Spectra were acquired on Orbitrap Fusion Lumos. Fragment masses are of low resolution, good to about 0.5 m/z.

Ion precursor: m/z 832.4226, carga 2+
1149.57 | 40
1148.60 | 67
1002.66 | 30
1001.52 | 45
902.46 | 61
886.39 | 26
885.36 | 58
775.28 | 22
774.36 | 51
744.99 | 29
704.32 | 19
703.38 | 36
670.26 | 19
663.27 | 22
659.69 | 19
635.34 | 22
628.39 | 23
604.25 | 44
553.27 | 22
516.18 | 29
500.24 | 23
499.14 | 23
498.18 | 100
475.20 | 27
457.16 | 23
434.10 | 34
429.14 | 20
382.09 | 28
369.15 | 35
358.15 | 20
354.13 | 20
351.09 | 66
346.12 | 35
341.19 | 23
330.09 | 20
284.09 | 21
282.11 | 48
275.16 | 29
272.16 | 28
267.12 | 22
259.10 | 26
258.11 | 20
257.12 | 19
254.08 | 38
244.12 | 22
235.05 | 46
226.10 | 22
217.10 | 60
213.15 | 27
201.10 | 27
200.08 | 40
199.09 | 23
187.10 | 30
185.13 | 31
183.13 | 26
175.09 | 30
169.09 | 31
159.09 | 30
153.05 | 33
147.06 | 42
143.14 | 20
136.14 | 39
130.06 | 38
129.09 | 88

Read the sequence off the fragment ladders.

The precursor, m/z 832.4226 with charge state 2+, has neutral mass 1662.831 Da.

The y ions, taken from the C-terminus, build up from water plus a proton (19.018):
y1 147.06: +128.04 = K/Q
y2 275.16: +128.10 = K/Q
y3 346.12: +70.96 = A
y4 475.20: +129.08 = E
y5 604.25: +129.05 = E
y6 703.38: +99.13 = V
y7 774.36: +70.98 = A
y8 902.46: +128.10 = K/Q
y9 1001.52: +99.06 = V
y10 1148.60: +147.08 = F
Gap between the last y ion and the whole peptide (MH+): 515.24 = a gap (residues unknown)

b-ion series, N-terminus onward, starting at 1.007 (a proton):
b? 183.13: +182.12 = a gap (residues unknown)
b? 282.11: +98.98 = V
b? 369.15: +87.04 = S
b? 516.18: +147.03 = a gap consistent with F, or M(+15.99)
b? 663.27: +147.09 = F

These steps get as far as <gap 182.12>VS<gap 147.03>FV(K/Q)AVEEA(K/Q)(K/Q), leaving the gaps open.

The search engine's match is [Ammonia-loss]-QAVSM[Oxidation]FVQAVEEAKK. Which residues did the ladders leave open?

182.12: [Ammonia-loss]-QA, 182.069 by calculation
147.03: M[Oxidation], 147.035 by calculation
Whole peptide: calculated 1662.829 Da, measured 1662.831.

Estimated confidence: 99%
Assigned peaks:
  129.09 y1-H2O
  147.06 y1
  183.13 b2
  254.08 a3
  257.12 y2-H2O
  258.11 y2-NH3
  275.16 y2
  282.11 b3
  341.19 a4
  346.12 y3
  351.09 b4-H2O
  369.15 b4
  457.16 y4-H2O
  475.20 y4
  498.18 b5-H2O
  516.18 b5
  604.25 y5
  635.34 a6
  663.27 b6
  703.38 y6
  704.32 y6 iso1
  774.36 y7
  775.28 y7 iso1
  902.46 y8
  1001.52 y9
  1002.66 y9 iso1
  1148.60 y10
  1149.57 y10 iso1